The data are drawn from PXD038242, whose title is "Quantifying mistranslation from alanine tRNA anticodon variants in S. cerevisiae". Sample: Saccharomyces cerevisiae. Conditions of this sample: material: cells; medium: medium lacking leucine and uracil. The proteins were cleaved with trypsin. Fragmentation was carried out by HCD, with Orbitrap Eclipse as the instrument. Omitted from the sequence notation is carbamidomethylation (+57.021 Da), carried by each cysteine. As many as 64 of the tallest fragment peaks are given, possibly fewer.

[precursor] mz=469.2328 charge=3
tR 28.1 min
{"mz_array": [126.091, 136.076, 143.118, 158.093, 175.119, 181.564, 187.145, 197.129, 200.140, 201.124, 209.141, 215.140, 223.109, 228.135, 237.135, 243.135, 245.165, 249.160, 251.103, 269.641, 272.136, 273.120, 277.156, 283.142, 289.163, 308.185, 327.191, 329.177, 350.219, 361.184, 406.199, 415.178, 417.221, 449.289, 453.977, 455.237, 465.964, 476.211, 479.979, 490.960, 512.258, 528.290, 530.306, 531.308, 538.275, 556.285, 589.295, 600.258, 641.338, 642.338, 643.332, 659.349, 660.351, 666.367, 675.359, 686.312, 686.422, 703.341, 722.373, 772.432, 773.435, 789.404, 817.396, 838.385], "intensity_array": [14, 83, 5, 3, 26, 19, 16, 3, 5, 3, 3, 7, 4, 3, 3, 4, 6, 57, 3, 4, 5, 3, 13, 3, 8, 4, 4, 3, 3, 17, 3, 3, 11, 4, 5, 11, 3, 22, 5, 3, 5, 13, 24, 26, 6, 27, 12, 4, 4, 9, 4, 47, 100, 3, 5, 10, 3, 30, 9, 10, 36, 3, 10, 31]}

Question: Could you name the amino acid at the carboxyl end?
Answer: It is arginine (R).

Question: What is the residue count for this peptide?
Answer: Number of residues: 12.

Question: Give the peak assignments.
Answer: y1-NH3 (158.093); y1 (175.119); b2-NH3 (237.135); b5-H2O^2+ (269.641); y2-H2O (272.136); y2-NH3 (273.120); y3 (361.184); b4 (455.237); y4 (476.211); a5 (528.290); b5-H2O (538.275); b5 (556.285); y5 (589.295); p^2+ (703.341); a7 (789.404); b7 (817.396)

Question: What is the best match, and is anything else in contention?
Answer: RPSNTFNLDADR (firm, 99%)
Further peaks fit a co-eluting peptide: YLELQNR [z=2] - b2 (277.156); y2 (289.163); b3 (406.199); y3 (417.221); y4 (530.306); y5 (659.349); y6 (772.432)